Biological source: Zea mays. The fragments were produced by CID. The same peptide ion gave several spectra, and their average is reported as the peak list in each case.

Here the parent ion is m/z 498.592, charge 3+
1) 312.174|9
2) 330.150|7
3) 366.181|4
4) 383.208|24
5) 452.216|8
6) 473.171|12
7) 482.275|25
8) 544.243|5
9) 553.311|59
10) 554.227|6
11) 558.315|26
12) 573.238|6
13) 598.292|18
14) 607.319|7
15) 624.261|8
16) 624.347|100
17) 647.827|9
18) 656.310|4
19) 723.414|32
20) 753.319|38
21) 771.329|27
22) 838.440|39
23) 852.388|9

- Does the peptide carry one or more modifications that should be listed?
  None.

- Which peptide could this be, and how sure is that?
    QAVGGGWDVAAVAHR	0.99

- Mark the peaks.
  y2	312.174
y3	383.208
y4	482.275
y5	553.311
y6	624.347
y7	723.414
y8	838.440
y12^2+	598.292
y13^2+	647.827
b7	656.310
b8	771.329
y3-NH3	366.181
y6-NH3	607.319
b6-H2O	452.216
b8-H2O	753.319
b9-H2O	852.388

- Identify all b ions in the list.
  b7 and b8.

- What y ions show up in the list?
  y2, y3, y4, y5, y6, y7, y8, y12 and y13.